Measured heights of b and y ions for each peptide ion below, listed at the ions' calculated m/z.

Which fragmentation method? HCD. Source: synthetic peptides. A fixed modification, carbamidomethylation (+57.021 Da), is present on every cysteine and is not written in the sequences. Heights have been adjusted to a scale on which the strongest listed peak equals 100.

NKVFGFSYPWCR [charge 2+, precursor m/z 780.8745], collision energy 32
175.119	5	y1
243.145	37	b2
335.150	2	y2
342.214	42	b3
489.282	7	b4
521.229	2	y3
546.303	2	b5
618.282	23	y4
693.372	2	b6
723.853	4	y11(2+)
780.404	4	b7
781.345	15	y5
868.377	18	y6
943.467	1	b8
1015.445	10	y7
1072.467	45	y8
1219.535	100	y9
1318.604	44	y10

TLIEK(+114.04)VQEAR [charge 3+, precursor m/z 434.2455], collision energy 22
175.119	2	y1
215.139	30	b2
246.156	4	y2
252.132	2	y4(2+)
301.666	2	y5(2+)
328.223	3	b3
350.205	1	b5(2+)
375.199	10	y3
399.740	1	b6(2+)
422.735	9	y6(2+)
457.266	2	b4
487.257	17	y7(2+)
503.257	20	y4
543.799	100	y8(2+)
600.341	5	y9(2+)
602.326	9	y5
699.404	2	b5
798.472	1	b6
844.464	5	y6
973.506	2	y7

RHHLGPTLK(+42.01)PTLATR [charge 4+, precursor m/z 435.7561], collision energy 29
175.119	14	y1
216.117	8	b3(2+)
272.659	8	b4(2+)
276.167	7	y2
294.167	16	b2
301.169	13	b5(2+)
329.698	15	y6(2+)
347.204	43	y3
348.213	2	y9(3+)
349.696	3	b6(2+)
361.545	1	b9(3+)
400.220	39	b7(2+)
427.579	2	b11(3+)
431.226	30	b3
456.762	24	b8(2+)
460.288	41	y4
465.274	98	b12(3+)
541.815	27	b9(2+)
544.310	23	b4
561.336	24	y5
601.332	16	b5
658.388	100	y6
912.516	7	b8

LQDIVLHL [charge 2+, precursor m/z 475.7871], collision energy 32
132.102	3	y1
242.150	30	b2
269.161	100	y2
357.177	18	b3
382.245	38	y3
410.240	20	b7(2+)
419.245	3	y7(2+)
470.261	3	b4
481.313	24	y4
569.329	3	b5
594.397	13	y5
709.424	53	y6
819.472	5	b7
837.483	13	y7

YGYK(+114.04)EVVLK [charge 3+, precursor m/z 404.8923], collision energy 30
147.113	100	y1
221.092	32	b2
260.197	92	y2
359.265	67	y3
384.155	7	b3
415.261	5	y6(2+)
458.334	35	y4
496.792	25	y7(2+)
525.303	4	y8(2+)
587.376	42	y5
626.293	7	b4
755.336	12	b5
829.514	14	y6
854.404	7	b6

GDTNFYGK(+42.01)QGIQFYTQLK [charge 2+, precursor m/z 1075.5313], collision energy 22
260.197	18	y2
388.255	17	y3
489.303	55	y4
535.215	15	b5
652.366	22	y5
698.278	26	b6
799.435	45	y6
881.962	18	y14(2+)
925.405	40	b8
927.493	100	y7
1097.599	89	y9
1223.569	49	b11
1225.658	70	y10
1395.763	23	y11
1452.785	91	y12
1615.848	48	y13

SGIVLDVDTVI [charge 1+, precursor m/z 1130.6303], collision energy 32
258.145	78	b3
357.213	100	b4
470.297	41	b5
585.324	86	b6
684.393	41	b7
799.420	12	b8
900.467	17	b9

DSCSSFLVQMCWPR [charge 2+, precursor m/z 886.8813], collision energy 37
175.119	43	y1
203.066	10	b2
272.172	52	y2
363.097	10	b3
458.251	22	y3
618.282	23	y4
749.322	41	y5
877.381	100	y6
976.449	99	y7
1089.533	69	y8
1236.602	39	y9
1323.634	27	y10
1410.666	10	y11

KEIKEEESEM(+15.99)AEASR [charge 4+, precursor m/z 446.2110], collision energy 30
167.098	2	y3(2+)
175.119	13	y1
258.145	2	b2
262.151	18	y2
267.138	2	y5(2+)
333.188	100	y3
340.655	2	y6(2+)
371.229	14	b3
417.192	18	b10(3+)
443.729	5	b7(2+)
462.231	54	y4
487.245	14	b8(2+)
499.324	2	b4
533.268	38	y5
551.767	51	b9(2+)
625.284	19	b10(2+)
660.803	6	b11(2+)
757.409	1	b6
886.452	2	b7

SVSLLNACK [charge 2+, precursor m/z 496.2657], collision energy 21
147.113	2	y1
187.108	39	b2
274.140	8	b3
307.143	2	y2
378.181	3	y3
387.224	3	b4
403.215	9	y7(2+)
452.750	2	y8(2+)
492.223	13	y4
500.308	2	b5
605.308	22	y5
718.392	9	y6
805.424	100	y7

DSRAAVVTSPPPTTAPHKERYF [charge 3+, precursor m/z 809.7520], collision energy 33
300.659	5	b6(2+)
329.150	1	y2
350.193	17	b7(2+)
359.167	5	b3
400.717	8	b8(2+)
430.204	1	b4
440.227	19	y6(2+)
444.233	3	b9(2+)
485.251	10	y3
488.754	34	y7(2+)
492.759	4	b10(2+)
501.242	8	b5
524.272	5	y8(2+)
541.285	5	b11(2+)
574.796	5	y9(2+)
600.310	53	b6
614.293	11	y4
625.320	3	y10(2+)
640.336	2	b13(2+)
673.846	24	y11(2+)
699.378	30	b7
722.373	84	y12(2+)
726.378	2	b15(2+)
742.388	18	y5
770.899	64	y13(2+)
800.426	20	b8
814.415	3	y14(2+)
843.434	15	b17(2+)
879.447	10	y6
887.458	100	b9
907.481	2	b18(2+)
976.500	52	y7
984.511	2	b10
1047.537	11	y8
1148.585	9	y9
1249.632	7	y10
1346.685	21	y11
1443.738	5	y12